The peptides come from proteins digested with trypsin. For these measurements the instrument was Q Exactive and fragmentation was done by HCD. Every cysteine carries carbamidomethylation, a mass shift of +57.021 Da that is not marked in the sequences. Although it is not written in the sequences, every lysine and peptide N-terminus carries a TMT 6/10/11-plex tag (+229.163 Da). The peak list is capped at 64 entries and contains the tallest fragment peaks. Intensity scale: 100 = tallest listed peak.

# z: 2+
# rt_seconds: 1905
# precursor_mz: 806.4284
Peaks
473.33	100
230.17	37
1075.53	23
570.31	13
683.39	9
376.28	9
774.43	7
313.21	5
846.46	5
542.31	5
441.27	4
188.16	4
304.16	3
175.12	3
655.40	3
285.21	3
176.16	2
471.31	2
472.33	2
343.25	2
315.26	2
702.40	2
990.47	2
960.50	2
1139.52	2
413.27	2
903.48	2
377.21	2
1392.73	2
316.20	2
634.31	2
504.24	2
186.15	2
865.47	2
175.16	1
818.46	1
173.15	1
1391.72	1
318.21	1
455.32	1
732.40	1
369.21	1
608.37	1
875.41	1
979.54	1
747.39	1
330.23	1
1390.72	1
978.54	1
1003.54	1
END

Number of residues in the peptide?
Residue count: 10.

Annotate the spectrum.
230.17 [whole tag] | 376.28 [y1+] | 377.21 [b1+] | 441.27 [b2-CH4SO+] | 455.32 [y2-H2O+] | 473.33 [y2+] | 570.31 [b3-CH4SO+] | 634.31 [b3+] | 683.39 [b4-CH4SO+] | 702.40 [y5+] | 747.39 [b4+] | 774.43 [prec-CH4SO++] | 846.46 [b5-CH4SO+] | 865.47 [y6+] | 903.48 [b6-CH4SO+] | 960.50 [b7-CH4SO+] | 978.54 [y7+] | 1075.53 [b8-CH4SO+] | 1139.52 [b8+]

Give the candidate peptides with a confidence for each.
M(ox)QELYGGDPK
Conf.: 99%
Could also be: none
Probable co-eluting peptide: IQHELEEAEER/2 at m/z 806.41, with 175.12 [y1+] | 304.16 [y2+] | 471.31 [b2+] | 504.24 [y4+] | 608.37 [b3+] | 875.41 [y7+] | 979.54 [b6+]